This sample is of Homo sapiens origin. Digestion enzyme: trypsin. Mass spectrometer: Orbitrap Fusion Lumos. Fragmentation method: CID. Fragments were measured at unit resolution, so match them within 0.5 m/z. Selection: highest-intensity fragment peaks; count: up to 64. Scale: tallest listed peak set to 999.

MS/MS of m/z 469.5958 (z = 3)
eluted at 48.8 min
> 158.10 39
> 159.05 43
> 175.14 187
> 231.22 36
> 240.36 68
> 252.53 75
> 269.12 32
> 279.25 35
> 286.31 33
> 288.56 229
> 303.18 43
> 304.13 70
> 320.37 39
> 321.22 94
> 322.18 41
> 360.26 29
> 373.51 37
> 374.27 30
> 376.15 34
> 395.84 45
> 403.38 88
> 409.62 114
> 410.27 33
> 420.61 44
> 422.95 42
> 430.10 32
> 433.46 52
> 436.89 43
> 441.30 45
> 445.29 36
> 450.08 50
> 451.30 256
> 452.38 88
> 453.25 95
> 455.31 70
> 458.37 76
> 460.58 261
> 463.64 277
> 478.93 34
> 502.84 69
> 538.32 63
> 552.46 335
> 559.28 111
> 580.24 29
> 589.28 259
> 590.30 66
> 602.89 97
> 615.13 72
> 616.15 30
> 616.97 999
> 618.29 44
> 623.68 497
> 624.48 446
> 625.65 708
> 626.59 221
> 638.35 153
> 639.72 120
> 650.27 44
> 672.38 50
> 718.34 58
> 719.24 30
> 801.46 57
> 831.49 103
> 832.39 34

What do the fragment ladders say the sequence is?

From precursor m/z 469.5958 and charge 3+, the neutral mass comes to 1405.766 Da.

Reading the y ions from the C-terminus, with water plus a proton (19.018) as the start:
y1 175.14: +156.12 = R
y2 304.13: +128.99 = E
y3 403.38: +99.25 = V
y4 589.28: +185.90 = W
y5 718.34: +129.06 = E
y6 831.49: +113.15 = L/I
Delta mass, final y ion to intact peptide (MH+): 575.28 = a gap consistent with D + R, after taking off the terminal +304.21

Sequence with mass gaps: (575.28 Da)LEWVER. Any L could be I.

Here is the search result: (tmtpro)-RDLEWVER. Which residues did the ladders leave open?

575.28 Da is (tmtpro)-RD, whose residues add up to 575.335.
The whole peptide comes to 1405.764 Da, against 1405.766 measured.

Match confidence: 99%
Assigned peaks: [(175.14, "y1"), (304.13, "y2"), (403.38, "y3"), (589.28, "y4"), (718.34, "y5"), (831.49, "y6"), (288.56, "b2 2+"), (409.62, "b4 2+"), (502.84, "b5 2+"), (552.46, "b6 2+"), (616.97, "b7 2+"), (559.28, "b2-NH3"), (463.64, "p-H2O 3+"), (159.05, "immonium W"), (590.30, "y4 isotope"), (719.24, "y5 isotope"), (832.39, "y6 isotope")]